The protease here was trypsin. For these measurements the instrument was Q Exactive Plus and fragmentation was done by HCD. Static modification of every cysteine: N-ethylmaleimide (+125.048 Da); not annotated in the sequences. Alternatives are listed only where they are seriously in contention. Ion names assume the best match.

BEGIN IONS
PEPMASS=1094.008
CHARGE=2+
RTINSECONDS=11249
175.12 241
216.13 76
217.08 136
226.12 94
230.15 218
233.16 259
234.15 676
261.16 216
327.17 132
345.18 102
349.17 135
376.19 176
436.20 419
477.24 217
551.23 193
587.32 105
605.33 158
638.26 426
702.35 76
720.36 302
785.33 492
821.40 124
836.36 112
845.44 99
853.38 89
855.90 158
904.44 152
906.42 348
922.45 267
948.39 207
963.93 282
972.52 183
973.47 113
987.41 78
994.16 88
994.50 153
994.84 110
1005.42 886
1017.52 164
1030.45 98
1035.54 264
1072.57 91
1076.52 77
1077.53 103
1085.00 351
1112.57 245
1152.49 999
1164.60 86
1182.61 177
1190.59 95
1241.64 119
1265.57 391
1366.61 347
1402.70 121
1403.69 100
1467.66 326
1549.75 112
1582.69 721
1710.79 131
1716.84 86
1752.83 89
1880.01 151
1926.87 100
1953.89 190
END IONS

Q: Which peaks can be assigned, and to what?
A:
y2: 234.15
y3: 349.17
y4: 436.20
y5: 551.23
y6: 638.26
y7: 785.33
y8: 948.39
y9: 1005.42
y10: 1152.49
y11: 1265.57
y12: 1366.61
y13: 1467.66
y14: 1582.69
y15: 1710.79
y15²⁺: 855.90
y16²⁺: 906.42
y17: 1926.87
y17²⁺: 963.93
b2: 261.16
b3: 376.19
b4: 477.24
b5: 605.33
b6: 720.36
b7: 821.40
b8: 922.45
b9: 1035.54
b10: 1182.61
b12: 1402.70
b13: 1549.75
b17: 1953.89
y2-H2O: 216.13
y9-H2O: 987.41
b5-H2O: 587.32
b6-H2O: 702.35
b8-H2O: 904.44
b9-H2O: 1017.52
b10-H2O: 1164.60
a2: 233.16
precursor-H2O²⁺: 1085.00
DT internal: 217.08
TK internal: 230.15
DTK-H2O internal: 327.17
DTK internal: 345.18

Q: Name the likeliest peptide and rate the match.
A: {"FLDTKDTTLFGYFSDSDSK": "almost certain"}

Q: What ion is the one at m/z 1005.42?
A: It is y9 at m/z 1005.42: the last 9 residues (GYFSDSDSK), charge 1+.

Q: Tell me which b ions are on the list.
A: b2, b3, b4, b5, b6, b7, b8, b9, b10, b12, b13 and b17.

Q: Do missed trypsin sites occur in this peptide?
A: 1: after K5.